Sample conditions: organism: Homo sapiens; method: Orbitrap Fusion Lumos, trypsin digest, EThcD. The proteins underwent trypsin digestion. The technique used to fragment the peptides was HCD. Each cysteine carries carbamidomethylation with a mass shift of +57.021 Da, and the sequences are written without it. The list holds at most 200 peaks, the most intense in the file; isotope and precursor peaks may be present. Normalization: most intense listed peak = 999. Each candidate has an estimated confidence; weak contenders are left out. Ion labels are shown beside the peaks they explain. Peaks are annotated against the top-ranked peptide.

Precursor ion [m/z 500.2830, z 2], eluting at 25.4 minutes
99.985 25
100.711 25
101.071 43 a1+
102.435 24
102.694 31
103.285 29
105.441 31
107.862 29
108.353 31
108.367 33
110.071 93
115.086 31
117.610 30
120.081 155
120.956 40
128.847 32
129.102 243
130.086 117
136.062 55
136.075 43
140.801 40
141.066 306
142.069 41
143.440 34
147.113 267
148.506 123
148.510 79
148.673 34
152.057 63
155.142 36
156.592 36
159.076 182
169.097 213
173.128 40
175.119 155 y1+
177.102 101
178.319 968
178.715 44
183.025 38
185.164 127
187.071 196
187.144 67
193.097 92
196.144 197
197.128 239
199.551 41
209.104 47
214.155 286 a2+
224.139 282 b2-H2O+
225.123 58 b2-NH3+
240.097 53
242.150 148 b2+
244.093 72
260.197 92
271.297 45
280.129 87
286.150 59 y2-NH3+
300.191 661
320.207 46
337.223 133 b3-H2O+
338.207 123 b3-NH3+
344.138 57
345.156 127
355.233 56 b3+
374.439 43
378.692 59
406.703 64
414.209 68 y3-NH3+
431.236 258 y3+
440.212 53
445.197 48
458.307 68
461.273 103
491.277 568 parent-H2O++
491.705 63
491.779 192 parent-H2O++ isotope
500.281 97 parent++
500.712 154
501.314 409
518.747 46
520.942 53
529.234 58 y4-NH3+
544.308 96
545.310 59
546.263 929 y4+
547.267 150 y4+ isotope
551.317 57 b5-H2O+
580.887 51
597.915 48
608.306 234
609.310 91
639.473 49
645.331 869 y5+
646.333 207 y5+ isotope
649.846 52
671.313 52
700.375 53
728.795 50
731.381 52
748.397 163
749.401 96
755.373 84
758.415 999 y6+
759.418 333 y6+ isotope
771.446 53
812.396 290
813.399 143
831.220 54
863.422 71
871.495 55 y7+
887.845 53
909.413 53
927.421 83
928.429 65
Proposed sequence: QLLVDQQR (near certain, 99%)
Molecular formula: C42H74N14O14 | Precursor mass error: +0.6 ppm | Explained intensity: 40% | Bonds covered: 6 of 7 | Precursor neutral mass: 998.551 Da | Order not shown by the fragments: none